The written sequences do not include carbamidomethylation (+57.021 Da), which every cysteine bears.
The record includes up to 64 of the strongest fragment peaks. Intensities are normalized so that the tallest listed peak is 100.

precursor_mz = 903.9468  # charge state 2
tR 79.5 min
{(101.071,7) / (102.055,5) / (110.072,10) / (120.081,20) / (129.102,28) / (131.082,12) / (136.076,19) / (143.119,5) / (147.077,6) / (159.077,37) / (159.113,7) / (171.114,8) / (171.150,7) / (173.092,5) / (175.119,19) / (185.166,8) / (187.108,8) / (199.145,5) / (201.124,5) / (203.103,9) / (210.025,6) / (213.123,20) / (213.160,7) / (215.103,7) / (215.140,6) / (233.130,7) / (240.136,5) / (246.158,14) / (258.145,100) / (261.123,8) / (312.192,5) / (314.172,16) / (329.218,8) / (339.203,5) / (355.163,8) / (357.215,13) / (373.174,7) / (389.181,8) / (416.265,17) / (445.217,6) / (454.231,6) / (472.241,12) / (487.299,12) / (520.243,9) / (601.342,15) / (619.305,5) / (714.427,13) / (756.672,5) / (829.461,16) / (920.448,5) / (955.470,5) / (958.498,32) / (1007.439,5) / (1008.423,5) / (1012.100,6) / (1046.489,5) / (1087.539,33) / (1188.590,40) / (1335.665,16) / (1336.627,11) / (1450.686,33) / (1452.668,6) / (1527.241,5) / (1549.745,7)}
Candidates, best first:
* SAVVDFTEEDLNAGLAR - 0.99
Formula: C77H123N21O29 | Calculated monoisotopic mass: 1805.8796 Da | Share of listed intensity explained: 68% | Backbone bonds with an ion: 14 of 16 | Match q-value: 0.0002 | Protein match: Uncharacterized protein (AXG93_3426s1170, A0A176VC39) | Protein positions: 102-118 | Precursor neutral mass: 1805.879 Da
Explained peaks: 102.06 -> immonium E | 120.08 -> immonium F | 131.08 -> a2 | 143.12 -> int. AV-CO | 159.08 -> b2 | 171.11 -> int. AV | 171.15 -> int. VV-CO | 175.12 -> y1 | 187.11 -> int. VD-CO | 199.15 -> int. VV | 215.10 -> int. VD | 240.14 -> b3-H2O | 246.16 -> y2 | 258.15 -> b3 | 314.17 -> int. VVD | 329.22 -> a4 | 339.20 -> b4-H2O | 357.22 -> b4 | 416.27 -> y4 | 454.23 -> b5-H2O | 472.24 -> b5 | 487.30 -> y5 | 601.34 -> y6 | 619.31 -> b6 | 714.43 -> y7 | 829.46 -> y8 | 958.50 -> y9 | 1087.54 -> y10 | 1188.59 -> y11 | 1335.67 -> y12 | 1450.69 -> y13 | 1549.75 -> y14

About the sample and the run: This sample is of Marchantia polymorpha origin. Streptavidin or Myc-Trap pulldown, on-bead trypsin digestion, stage-tip desalting; nanoLC C18 (EASY-nLC) coupled to Q Exactive (Plus), DDA Top10/Top15 HCD. enzyme=trypsin. The mass spectrometer used was Q Exactive, with HCD as the fragmentation method.